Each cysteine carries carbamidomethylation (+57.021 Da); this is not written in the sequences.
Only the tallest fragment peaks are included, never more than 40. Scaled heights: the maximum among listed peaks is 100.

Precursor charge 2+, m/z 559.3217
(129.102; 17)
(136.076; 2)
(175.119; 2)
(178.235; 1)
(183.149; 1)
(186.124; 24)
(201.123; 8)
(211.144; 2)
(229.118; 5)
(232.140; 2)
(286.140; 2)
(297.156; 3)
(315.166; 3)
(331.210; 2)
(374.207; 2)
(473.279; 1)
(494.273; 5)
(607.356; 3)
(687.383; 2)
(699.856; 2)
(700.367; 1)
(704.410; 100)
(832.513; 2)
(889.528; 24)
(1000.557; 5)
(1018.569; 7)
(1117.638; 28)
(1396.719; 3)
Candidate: VEGKPLYVGR [very high, 99%]
Monoisotopic mass: 1116.6291 Da; Cleavages seen: 9 of 9; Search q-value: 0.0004; Precursor neutral mass: 1116.629 Da; Order taken from the database: none
Peaks accounted for: 136.076 imm Y, 175.119 y(1), 183.149 internal PL-CO, 186.124 internal GK, 201.123 a(2), 211.144 internal PL, 229.118 b(2), 232.140 y(2), 286.140 b(3), 297.156 internal EGK-H2O, 315.166 internal EGK, 331.210 y(3), 374.207 internal PLY, 473.279 internal PLYV, 494.273 y(4), 607.356 y(5), 687.383 y(6)-NH3, 704.410 y(6), 832.513 y(7), 889.528 y(8), 1000.557 y(9)-H2O, 1018.569 y(9), 1117.638 precursor

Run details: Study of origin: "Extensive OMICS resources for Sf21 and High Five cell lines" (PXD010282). The study's record names Spodoptera frugiperda and Trichoplusia ni. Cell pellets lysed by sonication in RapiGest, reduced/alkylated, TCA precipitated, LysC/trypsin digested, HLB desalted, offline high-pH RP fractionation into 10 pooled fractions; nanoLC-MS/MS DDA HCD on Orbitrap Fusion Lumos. The digest was prepared with trypsin. Note that fragments of known charge are reported as if singly charged.